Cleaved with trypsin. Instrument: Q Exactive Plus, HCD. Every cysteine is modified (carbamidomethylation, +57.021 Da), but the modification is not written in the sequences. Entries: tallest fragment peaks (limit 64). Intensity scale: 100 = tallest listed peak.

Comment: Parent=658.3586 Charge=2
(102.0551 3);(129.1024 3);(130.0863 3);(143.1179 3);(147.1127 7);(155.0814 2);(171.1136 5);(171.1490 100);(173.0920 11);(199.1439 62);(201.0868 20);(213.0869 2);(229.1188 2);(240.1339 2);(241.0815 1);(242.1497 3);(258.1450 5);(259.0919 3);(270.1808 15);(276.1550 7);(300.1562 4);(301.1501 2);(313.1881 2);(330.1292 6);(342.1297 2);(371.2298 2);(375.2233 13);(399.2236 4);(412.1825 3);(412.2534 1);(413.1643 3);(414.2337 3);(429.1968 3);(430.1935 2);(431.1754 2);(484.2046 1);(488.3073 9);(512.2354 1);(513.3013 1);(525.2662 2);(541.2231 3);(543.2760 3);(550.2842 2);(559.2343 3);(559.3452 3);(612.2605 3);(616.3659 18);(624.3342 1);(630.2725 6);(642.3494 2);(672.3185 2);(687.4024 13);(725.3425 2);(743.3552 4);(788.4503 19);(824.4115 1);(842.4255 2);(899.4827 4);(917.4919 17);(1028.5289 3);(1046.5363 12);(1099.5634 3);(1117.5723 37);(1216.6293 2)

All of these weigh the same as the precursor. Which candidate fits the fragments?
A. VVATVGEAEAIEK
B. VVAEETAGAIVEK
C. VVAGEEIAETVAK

B (VVAEETAGAIVEK). Matching the b and y ions to the spectrum gives 8 for A, 14 for B and 6 for C.

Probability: 99%
Peak identities: 102.0551 immonium E, 129.1024 y1-18, 130.0863 y1-17, 143.1179 int. VA-28, 147.1127 y1, 155.0814 int. TA-18, 171.1136 int. VA, 171.1490 a2, 173.0920 int. TA, 199.1439 b2, 201.0868 int. AE, 229.1188 int. VE, 241.0815 int. EE-18, 242.1497 int. GAI, 258.1450 y2-18, 259.0919 int. EE, 270.1808 b3, 276.1550 y2, 300.1562 int. VAE, 301.1501 int. TAGA, 313.1881 int. AGAI, 330.1292 int. AEE, 371.2298 a4, 375.2233 y3, 399.2236 b4, 429.1968 int. VAEE, 431.1754 int. AEET, 488.3073 y4, 550.2842 y11-18^2+, 559.3452 y5, 616.3659 y6, 687.4024 y7, 788.4503 y8, 899.4827 y9-18, 917.4919 y9, 1028.5289 y10-18, 1046.5363 y10, 1099.5634 y11-18, 1117.5723 y11